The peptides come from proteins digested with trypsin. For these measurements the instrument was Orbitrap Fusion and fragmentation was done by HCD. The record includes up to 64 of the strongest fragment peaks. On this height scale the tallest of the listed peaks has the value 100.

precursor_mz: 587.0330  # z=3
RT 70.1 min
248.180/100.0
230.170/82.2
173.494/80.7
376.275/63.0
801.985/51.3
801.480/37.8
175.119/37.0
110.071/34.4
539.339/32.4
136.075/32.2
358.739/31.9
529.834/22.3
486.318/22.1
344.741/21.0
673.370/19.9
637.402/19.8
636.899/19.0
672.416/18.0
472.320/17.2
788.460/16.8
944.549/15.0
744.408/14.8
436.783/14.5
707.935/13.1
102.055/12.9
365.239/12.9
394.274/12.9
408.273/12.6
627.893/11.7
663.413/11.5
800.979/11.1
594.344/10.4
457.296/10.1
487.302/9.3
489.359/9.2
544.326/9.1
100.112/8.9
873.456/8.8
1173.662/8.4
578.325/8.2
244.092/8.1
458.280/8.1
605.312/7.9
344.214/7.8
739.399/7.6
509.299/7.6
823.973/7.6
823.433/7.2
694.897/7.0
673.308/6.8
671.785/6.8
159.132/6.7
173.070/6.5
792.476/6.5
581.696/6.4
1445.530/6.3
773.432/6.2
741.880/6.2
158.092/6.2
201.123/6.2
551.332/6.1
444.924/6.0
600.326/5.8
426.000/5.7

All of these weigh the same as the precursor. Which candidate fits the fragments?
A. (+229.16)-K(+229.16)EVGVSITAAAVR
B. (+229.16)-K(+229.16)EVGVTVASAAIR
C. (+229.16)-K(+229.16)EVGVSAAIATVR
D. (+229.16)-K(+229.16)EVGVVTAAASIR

Answer: A ((+229.16)-K(+229.16)EVGVSITAAAVR). Matched b and y ion counts: 12 for A, 8 for B, 8 for C and 7 for D.

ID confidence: very strong
Peak labels: 102.055 E immonium; 158.092 y1-NH3; 175.119 y1; 230.170 intact tag; 358.739 b2++; 408.273 b3++; 436.783 b4++; 486.318 b5++; 487.302 y5; 529.834 b6++; 578.325 y12-NH3++; 627.893 b8-H2O++; 636.899 b8++; 637.402 b8++ isotope; 663.413 b9-H2O++; 672.416 b9++; 707.935 b10++; 788.460 y8; 944.549 y10